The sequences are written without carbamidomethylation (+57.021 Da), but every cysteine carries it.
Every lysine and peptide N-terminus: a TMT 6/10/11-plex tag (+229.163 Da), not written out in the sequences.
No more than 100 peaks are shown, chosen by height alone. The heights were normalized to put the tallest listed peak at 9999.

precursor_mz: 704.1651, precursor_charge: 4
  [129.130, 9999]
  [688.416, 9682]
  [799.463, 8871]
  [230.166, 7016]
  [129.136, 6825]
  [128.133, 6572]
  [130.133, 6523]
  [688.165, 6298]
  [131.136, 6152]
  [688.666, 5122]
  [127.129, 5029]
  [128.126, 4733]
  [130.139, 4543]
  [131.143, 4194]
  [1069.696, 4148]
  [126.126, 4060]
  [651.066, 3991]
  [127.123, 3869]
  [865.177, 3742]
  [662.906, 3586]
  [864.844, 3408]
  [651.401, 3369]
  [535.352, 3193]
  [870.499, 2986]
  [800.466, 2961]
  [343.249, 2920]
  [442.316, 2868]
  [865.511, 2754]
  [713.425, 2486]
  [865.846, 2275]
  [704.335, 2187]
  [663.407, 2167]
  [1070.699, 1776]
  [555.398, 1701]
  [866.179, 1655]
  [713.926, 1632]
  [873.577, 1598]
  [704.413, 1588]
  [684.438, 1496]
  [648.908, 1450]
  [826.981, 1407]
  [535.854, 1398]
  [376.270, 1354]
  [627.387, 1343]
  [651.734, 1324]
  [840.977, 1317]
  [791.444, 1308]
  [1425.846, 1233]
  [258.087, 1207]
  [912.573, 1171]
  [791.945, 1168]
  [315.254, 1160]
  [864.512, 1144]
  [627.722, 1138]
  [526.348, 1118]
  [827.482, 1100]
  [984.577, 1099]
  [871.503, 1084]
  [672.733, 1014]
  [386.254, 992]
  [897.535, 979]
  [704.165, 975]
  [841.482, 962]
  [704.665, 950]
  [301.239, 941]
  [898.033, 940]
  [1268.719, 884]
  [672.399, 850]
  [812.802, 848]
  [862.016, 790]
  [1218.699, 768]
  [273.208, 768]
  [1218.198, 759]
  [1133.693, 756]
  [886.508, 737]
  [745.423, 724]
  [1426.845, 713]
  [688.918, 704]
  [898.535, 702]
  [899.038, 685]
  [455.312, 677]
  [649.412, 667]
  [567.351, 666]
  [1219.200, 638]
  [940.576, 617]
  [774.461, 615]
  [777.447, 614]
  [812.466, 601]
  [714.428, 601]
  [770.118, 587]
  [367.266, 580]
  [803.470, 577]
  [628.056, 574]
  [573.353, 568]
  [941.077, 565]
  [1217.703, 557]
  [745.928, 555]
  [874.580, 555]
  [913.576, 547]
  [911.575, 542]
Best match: LVIEDAPKPCVPVGM[+15.9949]KK (firm)
Modified residues: oxidation on M15
Molecular formula: C116[13C]16H225N25[15N]4O32S2
Error: -14.8 ppm
Matched intensity: 74%
Cleavages seen: 11 of 16
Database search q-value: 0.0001
Source protein: Ankyrin-3 (Ank3, G5E8K5)
Organism: Mus musculus
Annotated peaks: 126.126 reporter ion, 127.123 reporter ion, 127.129 reporter ion, 128.126 reporter ion, 128.133 reporter ion, 129.130 reporter ion, 129.136 reporter ion, 130.133 reporter ion, 130.139 reporter ion, 131.136 reporter ion, 131.143 reporter ion, 230.166 intact tag, 315.254 a1+, 343.249 b1+, 367.266 y2++, 376.270 y1+, 442.316 b2+, 526.348 internal-APK, 535.352 y6-CH4SO++, 535.854 y6-CH4SO++ isotope, 555.398 b3+, 567.351 y6++, 662.906 b8++, 663.407 b8++ isotope, 672.399 y12+++, 672.733 y12+++ isotope, 684.438 b4+, 688.165 precursor-CH4SO++++, 688.416 precursor-CH4SO++++ isotope, 688.666 precursor-CH4SO++++ 2nd isotope, 688.918 precursor-CH4SO++++ 3rd isotope, 704.165 precursor++++, 704.413 precursor++++ isotope, 704.665 precursor++++ 2nd isotope, 713.425 y9-CH4SO++, 713.926 y9-CH4SO++ isotope, 714.428 y9-CH4SO++ 2nd isotope, 745.423 y9++, 745.928 y9++ isotope, 791.444 b10++, 791.945 b10++ isotope, 799.463 b5+, 800.466 b5+ isotope, 840.977 b11++, 841.482 b11++ isotope, 870.499 b6+, 871.503 b6+ isotope, 873.577 y4-CH4SO+, 874.580 y4-CH4SO+ isotope, 1069.696 y6-CH4SO+, 1070.699 y6-CH4SO+ isotope, 1133.693 y6+, 1425.846 y9-CH4SO+, 1426.845 y9-CH4SO+ isotope

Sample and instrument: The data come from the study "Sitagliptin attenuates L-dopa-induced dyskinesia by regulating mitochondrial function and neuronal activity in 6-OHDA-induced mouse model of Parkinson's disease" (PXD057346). Source species: Mus musculus. Sample conditions: run type: fraction series; material: striatum; mixed conditions: vehicle + L-dopa and sitagliptin + L-dopa; fraction: fraction 01. The sample was digested using trypsin. Instrument used: Orbitrap Exploris 240. Fragmentation used: HCD.